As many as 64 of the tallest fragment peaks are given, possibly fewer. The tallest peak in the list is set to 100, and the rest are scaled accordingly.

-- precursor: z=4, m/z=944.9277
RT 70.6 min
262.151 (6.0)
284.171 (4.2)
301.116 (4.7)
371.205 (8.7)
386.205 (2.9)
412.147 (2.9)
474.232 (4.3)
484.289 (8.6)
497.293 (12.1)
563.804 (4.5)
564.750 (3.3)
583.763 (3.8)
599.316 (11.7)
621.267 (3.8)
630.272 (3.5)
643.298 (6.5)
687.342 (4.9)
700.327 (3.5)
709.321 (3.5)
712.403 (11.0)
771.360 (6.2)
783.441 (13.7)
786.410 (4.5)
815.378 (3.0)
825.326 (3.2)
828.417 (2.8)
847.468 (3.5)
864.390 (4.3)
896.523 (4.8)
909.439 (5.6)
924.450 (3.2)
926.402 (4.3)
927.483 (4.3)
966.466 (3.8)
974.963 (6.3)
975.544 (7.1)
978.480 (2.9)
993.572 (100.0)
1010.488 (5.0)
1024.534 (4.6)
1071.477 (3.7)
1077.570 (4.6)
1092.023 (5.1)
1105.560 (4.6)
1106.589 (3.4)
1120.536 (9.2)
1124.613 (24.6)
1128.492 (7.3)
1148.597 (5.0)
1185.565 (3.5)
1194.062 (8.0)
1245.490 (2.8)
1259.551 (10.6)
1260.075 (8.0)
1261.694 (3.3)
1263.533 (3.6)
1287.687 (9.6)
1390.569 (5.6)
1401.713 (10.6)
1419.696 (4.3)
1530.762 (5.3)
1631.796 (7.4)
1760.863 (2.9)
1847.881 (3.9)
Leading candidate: GAKEEQGAGDQGMMFGYATSETENYMPLALDISHK
Assignment confidence: high, 99%
Formula: C161H246N42O57S3 | Calculated monoisotopic mass: 3775.6804 Da | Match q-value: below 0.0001 | Protein: S-adenosylmethionine synthase (metK, A0A1H4JLI3) | Location: 109-143
Labelled peaks: {"y2": 284.171, "int(GDQ)": 301.116, "y3": 371.205, "b4": 386.205, "y4": 484.289, "y9++": 497.293, "b12++": 564.750, "y5": 599.316, "b13-H2O++": 621.267, "b13++": 630.272, "b6": 643.298, "b7": 700.327, "y6": 712.403, "b8": 771.360, "y7": 783.441, "y8": 896.523, "y16++": 924.450, "b10-NH3": 926.402, "y17-NH3++": 966.466, "y17++": 974.963, "y9-H2O": 975.544, "y9": 993.572, "y18++": 1010.488, "b11": 1071.477, "y19++": 1092.023, "y10-H2O": 1106.589, "y20++": 1120.536, "y10": 1124.613, "b12": 1128.492, "y21-NH3++": 1185.565, "y21++": 1194.062, "b24++": 1245.490, "b13": 1259.551, "y11": 1287.687, "b14": 1390.569, "y12": 1401.713, "y13": 1530.762, "y14": 1631.796, "y15": 1760.863, "y16": 1847.881}

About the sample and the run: Derived from Maribacter sp. MAR_2009_72. Sample conditions: strain: MAR_2009_72 (DSM 29384); material: cells; medium: HaHa_100V with 0.3 g/L casamino acids; treatment: galactose; dose: 2 g/L; time: harvest at OD600 0.25. Proteolytic enzyme: trypsin. Acquisition details: instrument Q Exactive HF, fragmentation HCD.